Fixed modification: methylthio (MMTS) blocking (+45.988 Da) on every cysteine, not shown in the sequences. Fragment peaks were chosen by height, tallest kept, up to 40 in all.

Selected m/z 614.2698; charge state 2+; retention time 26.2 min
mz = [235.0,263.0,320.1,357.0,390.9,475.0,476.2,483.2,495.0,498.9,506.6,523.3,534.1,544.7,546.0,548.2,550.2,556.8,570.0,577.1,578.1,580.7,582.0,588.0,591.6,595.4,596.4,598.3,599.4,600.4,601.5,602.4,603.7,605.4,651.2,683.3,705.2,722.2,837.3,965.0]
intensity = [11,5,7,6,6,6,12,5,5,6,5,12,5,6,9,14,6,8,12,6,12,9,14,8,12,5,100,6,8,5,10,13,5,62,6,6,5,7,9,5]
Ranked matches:
1. DFGADAQGAM(ox)TK (near certain, 99%)
PTMs: oxidation on M10
Explained intensity: 31%
Bond coverage: 7 of 11
Protein: Myoglobin (MB, P68082)
Position in protein: 123-134
Protein's organism: Equus caballus
Observed mass: 1226.525 Da
Residues whose order the peaks leave open: G8-K12
Annotation:
235.0: a2
263.0: b2
320.1: b3
390.9: b4
483.2: y10(2+)
523.3: y5
556.8: y11(2+)
577.1: b6
605.4: prec-18(2+)
651.2: y6
722.2: y7
837.3: y8

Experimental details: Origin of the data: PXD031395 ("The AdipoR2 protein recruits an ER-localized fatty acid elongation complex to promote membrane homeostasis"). The study covers Caenorhabditis elegans and Homo sapiens. The sample: material: whole worms; genotype: HA::PAQR-2 (endogenous tag); extract: anti-HA immunoprecipitate; method: Orbitrap Fusion, CID ion trap. Proteins were digested with trypsin. Acquired with CID fragmentation. Fragment tolerance: 0.5 m/z.